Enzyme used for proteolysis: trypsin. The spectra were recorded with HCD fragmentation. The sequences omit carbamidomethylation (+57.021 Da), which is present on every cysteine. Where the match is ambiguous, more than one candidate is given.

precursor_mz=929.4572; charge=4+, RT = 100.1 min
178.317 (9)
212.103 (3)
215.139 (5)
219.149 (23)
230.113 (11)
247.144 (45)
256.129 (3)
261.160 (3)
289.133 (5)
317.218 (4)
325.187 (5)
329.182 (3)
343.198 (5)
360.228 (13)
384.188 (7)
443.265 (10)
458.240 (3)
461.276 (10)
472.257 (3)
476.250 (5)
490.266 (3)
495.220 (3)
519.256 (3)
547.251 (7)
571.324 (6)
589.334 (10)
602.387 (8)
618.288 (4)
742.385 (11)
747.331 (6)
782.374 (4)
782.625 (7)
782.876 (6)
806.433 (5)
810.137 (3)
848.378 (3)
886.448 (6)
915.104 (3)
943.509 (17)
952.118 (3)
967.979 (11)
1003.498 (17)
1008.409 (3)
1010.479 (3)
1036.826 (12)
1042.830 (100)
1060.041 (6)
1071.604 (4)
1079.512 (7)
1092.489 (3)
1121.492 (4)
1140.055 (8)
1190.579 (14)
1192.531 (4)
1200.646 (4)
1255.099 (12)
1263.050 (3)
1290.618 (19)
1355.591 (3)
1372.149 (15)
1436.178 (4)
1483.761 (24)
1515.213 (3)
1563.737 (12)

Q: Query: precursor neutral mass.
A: 3713.800 Da, where the mass equals 4 times (m/z − 1.00728).

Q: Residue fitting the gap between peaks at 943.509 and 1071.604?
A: The spacing of 128.095 matches lysine (K), whose residue mass is 128.095.

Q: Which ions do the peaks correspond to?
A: {"1042.830": "y28+++", "247.144": "b2", "1483.761": "y14", "219.149": "a2", "1290.618": "y23++", "943.509": "y9", "1003.498": "y18++", "1372.149": "y24++", "1190.579": "y21++", "360.228": "b3", "1255.099": "y22++", "1563.737": "y28++", "967.979": "y17++", "230.113": "internal TQ", "742.385": "y14++", "443.265": "b4-H2O", "589.334": "b5", "461.276": "b4", "1140.055": "y20++", "602.387": "y6", "384.188": "internal TQPG", "547.251": "internal PGTQY", "571.324": "b5-H2O", "1060.041": "y19++", "886.448": "y16++", "343.198": "internal ITQ", "215.139": "internal IT", "806.433": "y15++", "325.187": "internal ITQ-H2O", "289.133": "internal CK", "317.218": "y3", "1436.178": "y25++", "618.288": "internal PGTQYA", "1200.646": "y11", "1071.604": "y10", "472.257": "y9++", "915.104": "y24+++", "261.160": "internal FI", "1515.213": "y27++", "490.266": "internal FITQ", "1010.479": "y27+++", "256.129": "internal PGT", "212.103": "internal TQ-H2O"}

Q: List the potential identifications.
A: VFITQPGTQYAETCIAYCKPGEEKPEDTALGLK, 99%

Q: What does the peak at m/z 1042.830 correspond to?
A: What appears at m/z 1042.830 is y28+++, namely the last 28 residues (PGTQYAETCIAYCKPGEEKPEDTALGLK), charge 3+.